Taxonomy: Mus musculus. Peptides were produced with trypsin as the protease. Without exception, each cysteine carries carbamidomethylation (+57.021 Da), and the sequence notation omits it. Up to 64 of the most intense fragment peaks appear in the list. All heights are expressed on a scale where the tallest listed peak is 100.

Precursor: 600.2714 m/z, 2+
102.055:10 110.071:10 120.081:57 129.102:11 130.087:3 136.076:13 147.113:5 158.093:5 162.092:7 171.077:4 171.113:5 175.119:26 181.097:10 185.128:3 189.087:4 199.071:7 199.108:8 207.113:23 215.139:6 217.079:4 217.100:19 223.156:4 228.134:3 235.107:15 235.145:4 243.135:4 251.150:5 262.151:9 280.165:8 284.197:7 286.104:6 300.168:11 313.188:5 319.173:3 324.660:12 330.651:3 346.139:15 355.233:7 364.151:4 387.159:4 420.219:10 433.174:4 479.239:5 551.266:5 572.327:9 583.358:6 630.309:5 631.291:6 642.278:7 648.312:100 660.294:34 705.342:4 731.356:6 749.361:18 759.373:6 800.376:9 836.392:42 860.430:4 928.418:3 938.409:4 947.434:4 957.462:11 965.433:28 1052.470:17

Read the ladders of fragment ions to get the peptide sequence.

The precursor is at m/z 600.2714, its charge is 2+, and its neutral mass is 1198.528 Da.

Here is the y series, read from the C-terminus and starting from water plus a proton (19.018):
y1 175.119: +156.101 = R
y2 262.151: +87.032 = S
y4 420.219: +158.068 = a gap (could be A + S, or G + T, in either order)
y5 551.266: +131.047 = M
y6 648.312: +97.046 = P
y7 749.361: +101.049 = T
y8 836.392: +87.031 = S
y9 965.433: +129.041 = E
y10 1052.470: +87.037 = S
Subtract the last y ion from the whole peptide (MH+): 147.07 = F

b ladder, starting at 1.007 for a proton, read from the N-terminus:
b2 235.107: +234.100 = a gap (could be A + Y, or F + S, or H + P, in either order)
b3 364.151: +129.044 = E

That gives FSESTPM[158.068 Da]SR; these steps do not settle the rest.

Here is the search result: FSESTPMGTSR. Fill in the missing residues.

158.068: GT, 158.069 by calculation
Its calculated mass is 1198.529 Da, and the precursor gives 1198.528.

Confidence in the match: 99%
Identified fragments: y1 = 175.119, y2 = 262.151, y4 = 420.219, y5 = 551.266, y6 = 648.312, y6++ = 324.660, y7 = 749.361, y8 = 836.392, y9 = 965.433, y10 = 1052.470, b2 = 235.107, b3 = 364.151, y1-NH3 = 158.093, y6-H2O = 630.309, y6-NH3 = 631.291, y7-H2O = 731.356, b2-H2O = 217.100, b3-H2O = 346.139, b4-H2O = 433.174, a2 = 207.113, internal ST-H2O = 171.077, internal TP-CO = 171.113, internal TP-H2O = 181.097, internal ST = 189.087, internal TP = 199.108, Imm-E = 102.055, Imm-F = 120.081